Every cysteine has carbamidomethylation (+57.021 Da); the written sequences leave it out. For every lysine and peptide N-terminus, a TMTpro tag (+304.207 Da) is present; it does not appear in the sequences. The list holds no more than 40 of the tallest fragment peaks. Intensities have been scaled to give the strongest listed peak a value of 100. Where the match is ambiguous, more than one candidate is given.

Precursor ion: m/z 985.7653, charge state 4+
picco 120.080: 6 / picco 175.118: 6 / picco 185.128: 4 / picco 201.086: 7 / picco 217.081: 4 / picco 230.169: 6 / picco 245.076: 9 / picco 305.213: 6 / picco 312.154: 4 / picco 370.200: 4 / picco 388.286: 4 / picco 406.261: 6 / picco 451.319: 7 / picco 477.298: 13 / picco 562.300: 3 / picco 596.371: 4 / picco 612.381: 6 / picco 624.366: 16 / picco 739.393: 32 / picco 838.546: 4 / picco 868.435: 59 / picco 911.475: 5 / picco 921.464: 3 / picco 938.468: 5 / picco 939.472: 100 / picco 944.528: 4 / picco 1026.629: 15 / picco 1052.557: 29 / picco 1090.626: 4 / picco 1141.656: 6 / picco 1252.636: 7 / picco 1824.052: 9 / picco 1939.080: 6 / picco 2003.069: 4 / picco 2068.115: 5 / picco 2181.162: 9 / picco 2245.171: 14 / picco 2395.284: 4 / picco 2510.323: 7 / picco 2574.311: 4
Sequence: TAFDEAIAELDTLNEDSYKDSTLIM[+15.9949]QLLR, 90%
Elemental formula: C160[13C]14H281N37[15N]4O59S
Monoisotopic mass: 3939.0320 Da
Matched intensity: 84%
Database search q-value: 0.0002
Organism: Mus musculus
Residues whose order the peaks leave open: A8-E9, L10-E15, S17-D20, S21-L28
Fragment matches:
picco 120.080: 6 (imm. F) / picco 175.118: 6 (y(1)+) / picco 185.128: 4 (internal AI) / picco 201.086: 7 (internal EA) / picco 217.081: 4 (internal DT) / picco 230.169: 6 (none) / picco 245.076: 9 (internal DE) / picco 305.213: 6 (intact tag) / picco 312.154: 4 (none) / picco 370.200: 4 (none) / picco 388.286: 4 (none) / picco 406.261: 6 (b(1)+) / picco 451.319: 7 (none) / picco 477.298: 13 (b(2)+) / picco 562.300: 3 (none) / picco 596.371: 4 (a(3)+) / picco 612.381: 6 (y(5)-CH4SO+) / picco 624.366: 16 (b(3)+) / picco 739.393: 32 (b(4)+) / picco 838.546: 4 (y(7)-CH4SO+) / picco 868.435: 59 (b(5)+) / picco 911.475: 5 (a(6)+) / picco 921.464: 3 (b(6)-H2O+) / picco 938.468: 5 (none) / picco 939.472: 100 (b(6)+) / picco 944.528: 4 (y(13)++) / picco 1026.629: 15 (y(9)-CH4SO+) / picco 1052.557: 29 (b(7)+) / picco 1090.626: 4 (y(9)+) / picco 1141.656: 6 (y(10)-CH4SO+) / picco 1252.636: 7 (b(9)+) / picco 1824.052: 9 (y(13)-CH4SO+) / picco 1939.080: 6 (y(14)-CH4SO+) / picco 2003.069: 4 (y(14)+) / picco 2068.115: 5 (y(15)-CH4SO+) / picco 2181.162: 9 (none) / picco 2245.171: 14 (none) / picco 2395.284: 4 (none) / picco 2510.323: 7 (none) / picco 2574.311: 4 (none)

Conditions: Source organism: Mus musculus. The sample: material: chondrocytes; extract: total protein (unenriched); fraction: 02. Protease for the digest: trypsin. Measurements were performed with Orbitrap Fusion Lumos as the instrument.